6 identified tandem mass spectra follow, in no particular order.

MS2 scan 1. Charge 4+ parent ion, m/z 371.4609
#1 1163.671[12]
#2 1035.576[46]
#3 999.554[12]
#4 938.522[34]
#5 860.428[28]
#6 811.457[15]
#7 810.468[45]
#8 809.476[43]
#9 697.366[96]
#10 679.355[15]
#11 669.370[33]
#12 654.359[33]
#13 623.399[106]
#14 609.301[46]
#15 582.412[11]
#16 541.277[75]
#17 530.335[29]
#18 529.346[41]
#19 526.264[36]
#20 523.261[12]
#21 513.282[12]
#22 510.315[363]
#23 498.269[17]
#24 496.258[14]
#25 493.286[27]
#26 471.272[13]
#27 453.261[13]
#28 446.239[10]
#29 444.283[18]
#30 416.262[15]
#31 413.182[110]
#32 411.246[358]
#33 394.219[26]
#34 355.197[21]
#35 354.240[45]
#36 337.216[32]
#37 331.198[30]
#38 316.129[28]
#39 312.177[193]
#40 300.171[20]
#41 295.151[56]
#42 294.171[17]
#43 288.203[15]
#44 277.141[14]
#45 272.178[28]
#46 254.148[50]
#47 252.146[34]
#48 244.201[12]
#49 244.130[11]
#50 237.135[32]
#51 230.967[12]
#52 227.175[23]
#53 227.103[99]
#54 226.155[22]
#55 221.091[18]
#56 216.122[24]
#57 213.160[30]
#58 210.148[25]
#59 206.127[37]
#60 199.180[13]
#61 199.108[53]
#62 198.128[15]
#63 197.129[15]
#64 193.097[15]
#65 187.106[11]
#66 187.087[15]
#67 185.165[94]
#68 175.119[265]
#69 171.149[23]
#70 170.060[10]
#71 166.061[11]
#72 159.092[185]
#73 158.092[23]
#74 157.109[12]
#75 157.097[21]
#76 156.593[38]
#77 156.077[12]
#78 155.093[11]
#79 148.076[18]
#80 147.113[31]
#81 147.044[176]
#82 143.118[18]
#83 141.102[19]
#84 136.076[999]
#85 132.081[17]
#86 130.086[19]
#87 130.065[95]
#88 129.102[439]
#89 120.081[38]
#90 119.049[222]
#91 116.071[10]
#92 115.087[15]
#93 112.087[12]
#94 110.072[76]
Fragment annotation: y1 +R (175.119), y2 +H (312.177), y2^2 (156.593), y3 +V (411.246), y3^2 (206.127), y4 +V (510.315), y5 +L (623.399), y6 +W (809.476), y7 +E (938.522), y8 +P (1035.576), y9 +K (1163.671), b2 +YG (221.091), b7 (860.428), y1-18 (157.109), y1-17 (158.092), y2-17 (295.151), y3-17 (394.219), y4-17 (493.286), a2 (193.097), internal GV-28 (129.102), internal GV (157.097), internal LV-28 (185.165), internal PE-28 (199.108), internal LV (213.160), internal KP (226.155), internal PE (227.103), internal VH (237.135), internal WL (300.171), internal EW (316.129), internal KPE (355.197), internal PEW (413.182), internal PEWL (526.264), internal KPEW (541.277), imm H (110.072), imm R-17 (112.087), imm Y (136.076), imm W (159.092)
Top candidate: YGVKPEWLVVHR, 0.99
Elemental formula: C71H107N19O16
Explained intensity: 71%
Backbone bonds with an ion: 10 of 11
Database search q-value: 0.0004
Observed mass: 1481.814 Da

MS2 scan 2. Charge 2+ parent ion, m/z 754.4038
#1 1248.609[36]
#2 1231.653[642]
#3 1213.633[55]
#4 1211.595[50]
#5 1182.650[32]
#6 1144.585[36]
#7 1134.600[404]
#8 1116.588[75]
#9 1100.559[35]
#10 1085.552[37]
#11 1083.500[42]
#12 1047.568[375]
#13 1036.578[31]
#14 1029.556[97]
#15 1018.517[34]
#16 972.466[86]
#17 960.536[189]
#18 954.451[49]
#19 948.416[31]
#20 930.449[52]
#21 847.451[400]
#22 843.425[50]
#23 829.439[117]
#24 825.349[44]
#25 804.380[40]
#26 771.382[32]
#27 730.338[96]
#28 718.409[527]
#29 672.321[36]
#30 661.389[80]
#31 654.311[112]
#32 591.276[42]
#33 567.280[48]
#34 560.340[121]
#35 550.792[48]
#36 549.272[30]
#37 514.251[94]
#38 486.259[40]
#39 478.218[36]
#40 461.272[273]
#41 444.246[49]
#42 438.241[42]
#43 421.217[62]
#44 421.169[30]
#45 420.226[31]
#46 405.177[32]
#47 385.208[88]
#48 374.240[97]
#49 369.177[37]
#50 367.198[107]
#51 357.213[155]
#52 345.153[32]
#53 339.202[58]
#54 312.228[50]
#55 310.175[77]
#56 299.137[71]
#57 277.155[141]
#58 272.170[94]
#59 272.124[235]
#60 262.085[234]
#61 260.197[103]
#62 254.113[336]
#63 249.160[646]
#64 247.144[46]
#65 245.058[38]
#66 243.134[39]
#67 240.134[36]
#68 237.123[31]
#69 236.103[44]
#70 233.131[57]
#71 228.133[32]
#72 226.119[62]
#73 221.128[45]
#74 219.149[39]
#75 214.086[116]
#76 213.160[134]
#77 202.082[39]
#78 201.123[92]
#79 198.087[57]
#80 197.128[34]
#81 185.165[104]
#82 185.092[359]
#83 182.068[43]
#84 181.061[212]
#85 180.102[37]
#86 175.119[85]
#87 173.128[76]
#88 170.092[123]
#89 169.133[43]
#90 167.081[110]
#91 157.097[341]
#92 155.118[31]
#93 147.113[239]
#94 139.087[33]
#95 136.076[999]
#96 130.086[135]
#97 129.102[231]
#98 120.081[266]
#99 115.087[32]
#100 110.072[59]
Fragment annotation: y1 +K (147.113), y2 +L (260.197), y3 +N (374.240), y4 +S (461.272), y5 +V (560.340), y6 +T (661.389), y7 +G (718.409), y8 +E (847.451), y9 +L (960.536), y10 +S (1047.568), y11 +S (1134.600), y12 +P (1231.653), b2 +LY (277.155), b12 (1248.609), y1-18 (129.102), y1-17 (130.086), y3-17 (357.213), y4-17 (444.246), y8-18 (829.439), y10-18 (1029.556), y11-18 (1116.588), y12-18 (1213.633), b9-18 (930.449), a2 (249.160), internal PS-28 (157.097), internal PS-18 (167.081), internal SL-28 (173.128), internal PS (185.092), internal SL (201.123), internal SN (202.082), internal NL (228.133), internal LE (243.134), internal PSS-18 (254.113), internal PSS (272.124), internal PSSL (385.208), internal PSSLE (514.251), imm Y (136.076)
Top candidate: LYPSSLEGTVSNLK, 0.99
Elemental formula: C67H110N16O23
Explained intensity: 68%
Backbone bonds with an ion: 12 of 13
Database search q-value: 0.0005
Observed mass: 1506.793 Da

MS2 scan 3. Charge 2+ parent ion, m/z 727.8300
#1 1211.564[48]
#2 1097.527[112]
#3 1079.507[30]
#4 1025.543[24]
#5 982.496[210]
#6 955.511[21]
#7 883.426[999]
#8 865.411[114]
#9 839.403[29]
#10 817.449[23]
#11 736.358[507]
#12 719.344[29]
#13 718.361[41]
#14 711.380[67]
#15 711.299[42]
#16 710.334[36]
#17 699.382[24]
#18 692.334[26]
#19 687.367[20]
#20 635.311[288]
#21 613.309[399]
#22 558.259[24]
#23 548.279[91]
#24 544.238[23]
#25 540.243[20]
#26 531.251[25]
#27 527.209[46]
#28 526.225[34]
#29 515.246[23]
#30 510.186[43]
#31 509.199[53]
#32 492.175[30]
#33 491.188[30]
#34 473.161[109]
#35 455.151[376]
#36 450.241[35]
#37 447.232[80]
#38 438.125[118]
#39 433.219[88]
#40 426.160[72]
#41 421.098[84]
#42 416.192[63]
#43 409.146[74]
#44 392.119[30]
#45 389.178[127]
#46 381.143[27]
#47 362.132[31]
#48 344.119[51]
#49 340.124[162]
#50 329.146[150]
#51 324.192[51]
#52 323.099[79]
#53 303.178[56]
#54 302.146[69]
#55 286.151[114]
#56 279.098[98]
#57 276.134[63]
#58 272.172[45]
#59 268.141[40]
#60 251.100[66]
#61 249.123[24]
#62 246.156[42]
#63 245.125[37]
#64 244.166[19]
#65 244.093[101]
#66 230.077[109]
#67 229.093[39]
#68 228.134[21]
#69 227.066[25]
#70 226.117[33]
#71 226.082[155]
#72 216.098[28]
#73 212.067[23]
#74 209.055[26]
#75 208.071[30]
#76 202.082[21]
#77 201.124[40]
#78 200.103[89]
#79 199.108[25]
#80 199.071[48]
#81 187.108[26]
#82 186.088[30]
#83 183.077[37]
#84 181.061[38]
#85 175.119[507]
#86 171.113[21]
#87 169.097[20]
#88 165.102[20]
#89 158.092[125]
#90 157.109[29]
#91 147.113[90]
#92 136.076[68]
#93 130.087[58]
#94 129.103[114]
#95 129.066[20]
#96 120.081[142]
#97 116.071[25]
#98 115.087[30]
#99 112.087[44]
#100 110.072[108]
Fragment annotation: y1 +R (175.119), y2 +A (246.156), y4 +SN (447.232), y5 +T (548.279), y6 +S (635.311), y7 +T (736.358), y8 +F (883.426), y9 +V (982.496), y10 +D (1097.527), y11 +N (1211.564), b2 +EN (244.093), b4 +ND (473.161), y1-18 (157.109), y1-17 (158.092), y5-17 (531.251), y8-18 (865.411), y10-18 (1079.507), b2-18 (226.082), b2-17 (227.066), b3-18 (340.124), b4-18 (455.151), a2 (216.098), internal NA (186.088), internal SN (202.082), internal NN (229.093), internal ND (230.077), internal FT (249.123), internal NDV (329.146), internal NND (344.119), imm R-17 (112.087), imm F (120.081)
Top candidate: ENNDVFTSTSNAR, 0.99
Elemental formula: C58H91N19O25
Explained intensity: 57%
Backbone bonds with an ion: 10 of 12
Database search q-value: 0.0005
Observed mass: 1453.645 Da

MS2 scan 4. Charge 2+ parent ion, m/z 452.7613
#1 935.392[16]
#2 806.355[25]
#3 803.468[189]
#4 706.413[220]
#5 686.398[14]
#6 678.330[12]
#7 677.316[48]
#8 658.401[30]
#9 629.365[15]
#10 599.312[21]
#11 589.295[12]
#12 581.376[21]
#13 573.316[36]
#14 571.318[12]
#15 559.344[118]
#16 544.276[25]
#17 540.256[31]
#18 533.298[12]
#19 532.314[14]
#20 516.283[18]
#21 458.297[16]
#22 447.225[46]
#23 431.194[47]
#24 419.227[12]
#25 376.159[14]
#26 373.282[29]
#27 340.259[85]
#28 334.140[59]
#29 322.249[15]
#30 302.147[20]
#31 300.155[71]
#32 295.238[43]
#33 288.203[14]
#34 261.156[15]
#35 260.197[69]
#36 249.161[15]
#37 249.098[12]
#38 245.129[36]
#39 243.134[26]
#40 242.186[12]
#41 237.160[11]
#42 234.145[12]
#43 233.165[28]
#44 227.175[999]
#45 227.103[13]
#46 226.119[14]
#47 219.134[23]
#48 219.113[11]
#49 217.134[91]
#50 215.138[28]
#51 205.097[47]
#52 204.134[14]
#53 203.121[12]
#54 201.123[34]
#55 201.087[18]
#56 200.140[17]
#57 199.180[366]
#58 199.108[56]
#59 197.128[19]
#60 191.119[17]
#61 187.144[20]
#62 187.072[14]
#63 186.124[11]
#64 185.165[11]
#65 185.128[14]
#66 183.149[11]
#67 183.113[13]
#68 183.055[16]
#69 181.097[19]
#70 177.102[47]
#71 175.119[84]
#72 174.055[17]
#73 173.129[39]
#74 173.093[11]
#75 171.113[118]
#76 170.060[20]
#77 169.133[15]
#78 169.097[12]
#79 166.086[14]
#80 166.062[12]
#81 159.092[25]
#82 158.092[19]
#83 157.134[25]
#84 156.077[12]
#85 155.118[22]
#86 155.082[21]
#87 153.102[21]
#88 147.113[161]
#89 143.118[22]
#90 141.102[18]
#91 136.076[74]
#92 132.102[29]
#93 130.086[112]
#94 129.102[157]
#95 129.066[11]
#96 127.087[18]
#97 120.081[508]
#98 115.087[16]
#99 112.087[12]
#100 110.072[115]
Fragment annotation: y1 +K (147.113), y2 +L (260.197), y3 +L (373.282), y5 +GE (559.344), y6 +F (706.413), y7 +P (803.468), b2 +TP (199.108), y1-18 (129.102), y1-17 (130.086), y2-18 (242.186), b2-18 (181.097), a2 (171.113), internal GEL (300.155), internal FGE (334.140), internal PFGE (431.194), internal FGEL (447.225), internal PFGEL (544.276), imm F (120.081)
Top candidate: TPFGELLK, 0.99
Elemental formula: C43H69N9O12
Explained intensity: 38%
Backbone bonds with an ion: 6 of 7
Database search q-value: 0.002
Observed mass: 903.508 Da

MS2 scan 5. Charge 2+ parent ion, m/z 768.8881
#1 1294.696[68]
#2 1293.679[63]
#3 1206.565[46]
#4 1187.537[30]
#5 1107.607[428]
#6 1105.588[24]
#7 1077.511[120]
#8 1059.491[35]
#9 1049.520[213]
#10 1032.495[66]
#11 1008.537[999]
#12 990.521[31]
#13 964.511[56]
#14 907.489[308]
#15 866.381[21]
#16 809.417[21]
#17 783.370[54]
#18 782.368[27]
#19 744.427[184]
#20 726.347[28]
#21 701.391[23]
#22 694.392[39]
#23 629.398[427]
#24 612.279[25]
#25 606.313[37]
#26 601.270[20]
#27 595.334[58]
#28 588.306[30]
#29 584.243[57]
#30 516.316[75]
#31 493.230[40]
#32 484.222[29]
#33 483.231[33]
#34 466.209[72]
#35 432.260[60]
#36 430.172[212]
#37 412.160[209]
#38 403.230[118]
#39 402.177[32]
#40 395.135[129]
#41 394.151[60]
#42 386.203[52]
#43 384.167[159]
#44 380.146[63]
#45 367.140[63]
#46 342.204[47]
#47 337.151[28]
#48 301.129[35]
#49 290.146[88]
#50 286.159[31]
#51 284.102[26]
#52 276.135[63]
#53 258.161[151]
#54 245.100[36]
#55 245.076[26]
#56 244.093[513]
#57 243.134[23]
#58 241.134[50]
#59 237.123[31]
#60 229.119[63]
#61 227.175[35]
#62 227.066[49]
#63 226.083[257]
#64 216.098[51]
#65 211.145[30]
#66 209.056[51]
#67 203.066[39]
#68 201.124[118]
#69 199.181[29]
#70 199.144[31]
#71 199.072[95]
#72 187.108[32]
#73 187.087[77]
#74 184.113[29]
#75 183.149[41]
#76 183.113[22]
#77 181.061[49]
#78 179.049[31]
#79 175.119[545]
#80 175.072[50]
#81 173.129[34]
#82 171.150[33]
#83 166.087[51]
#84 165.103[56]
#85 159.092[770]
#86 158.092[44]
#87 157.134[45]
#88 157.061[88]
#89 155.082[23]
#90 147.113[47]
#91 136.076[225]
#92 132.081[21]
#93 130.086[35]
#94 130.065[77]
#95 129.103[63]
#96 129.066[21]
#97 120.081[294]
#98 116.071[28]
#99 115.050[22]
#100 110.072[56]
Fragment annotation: y1 +R (175.119), y2 +D (290.146), y3 +I (403.230), y4 +L (516.316), y5 +L (629.398), y6 +D (744.427), y7 +Y (907.489), y8 +T (1008.537), y9 +V (1107.607), y10 +W (1293.679), b2 +EN (244.093), b3 +W (430.172), y1-17 (158.092), y3-17 (386.203), y8-18 (990.521), b2-18 (226.083), b2-17 (227.066), b3-18 (412.160), b5-18 (612.279), a2 (216.098), a3 (402.177), internal VT-28 (173.129), internal VT-18 (183.113), internal LL-28 (199.181), internal VT (201.124), internal LL (227.175), internal DL (229.119), internal NW (301.129), internal DLL (342.204), internal TYD (380.146), internal TYDL (493.230), imm Y (136.076), imm W (159.092)
Top candidate: ENWVTYDLLIDR, 0.99
Elemental formula: C70H105N17O22
Explained intensity: 63%
Backbone bonds with an ion: 10 of 11
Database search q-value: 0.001
Observed mass: 1535.762 Da

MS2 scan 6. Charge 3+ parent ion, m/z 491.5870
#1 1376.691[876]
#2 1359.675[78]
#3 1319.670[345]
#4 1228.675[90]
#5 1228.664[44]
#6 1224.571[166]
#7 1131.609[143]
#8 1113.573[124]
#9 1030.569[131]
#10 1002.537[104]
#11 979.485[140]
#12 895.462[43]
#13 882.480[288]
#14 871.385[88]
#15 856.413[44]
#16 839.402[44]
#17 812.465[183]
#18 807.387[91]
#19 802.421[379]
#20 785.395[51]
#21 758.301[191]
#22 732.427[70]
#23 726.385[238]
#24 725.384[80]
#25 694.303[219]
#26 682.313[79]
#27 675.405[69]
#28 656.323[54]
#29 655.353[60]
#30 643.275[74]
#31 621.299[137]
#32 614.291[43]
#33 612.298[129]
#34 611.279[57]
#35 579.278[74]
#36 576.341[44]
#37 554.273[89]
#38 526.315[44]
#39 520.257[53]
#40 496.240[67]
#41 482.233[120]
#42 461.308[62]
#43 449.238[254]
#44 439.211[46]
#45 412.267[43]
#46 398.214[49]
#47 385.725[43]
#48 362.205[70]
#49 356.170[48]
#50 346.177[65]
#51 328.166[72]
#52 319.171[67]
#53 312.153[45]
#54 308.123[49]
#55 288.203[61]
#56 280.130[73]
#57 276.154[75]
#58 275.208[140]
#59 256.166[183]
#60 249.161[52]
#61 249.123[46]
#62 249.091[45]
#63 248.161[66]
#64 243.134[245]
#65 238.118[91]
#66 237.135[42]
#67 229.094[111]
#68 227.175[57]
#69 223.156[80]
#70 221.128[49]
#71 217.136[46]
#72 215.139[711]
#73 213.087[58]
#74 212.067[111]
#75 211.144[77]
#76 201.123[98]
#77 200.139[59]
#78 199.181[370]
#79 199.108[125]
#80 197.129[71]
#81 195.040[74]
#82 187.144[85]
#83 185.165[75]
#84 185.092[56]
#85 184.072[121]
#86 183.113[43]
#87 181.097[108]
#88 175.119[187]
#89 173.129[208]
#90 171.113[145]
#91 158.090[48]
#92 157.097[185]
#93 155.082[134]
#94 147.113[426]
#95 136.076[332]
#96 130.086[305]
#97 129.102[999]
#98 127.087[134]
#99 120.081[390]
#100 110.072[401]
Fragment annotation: y1 +K (147.113), y2 +K (275.208), y3 +H (412.267), y4 +N (526.315), y5 +E (655.353), y6 +F (802.421), y8 +TV (1002.537), b2 +NN (229.094), y1-18 (129.102), y1-17 (130.086), y5-18^2 (319.171), y6-17 (785.395), y9-18 (1113.573), b2-17 (212.067), imm H (110.072), imm F (120.081)
Top candidate: NNLETVFENHKK, 0.99
Elemental formula: C64H101N19O21
Explained intensity: 27%
Backbone bonds with an ion: 8 of 11
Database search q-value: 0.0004
Observed mass: 1471.739 Da

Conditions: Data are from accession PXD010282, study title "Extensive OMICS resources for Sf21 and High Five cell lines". Organisms in this study: Spodoptera frugiperda and Trichoplusia ni. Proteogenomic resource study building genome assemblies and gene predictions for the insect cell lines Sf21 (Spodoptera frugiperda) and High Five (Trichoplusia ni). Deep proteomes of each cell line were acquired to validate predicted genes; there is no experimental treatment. Enzymatic digestion was performed using trypsin. The software merged each recognised isotope cluster into one peak at charge 1.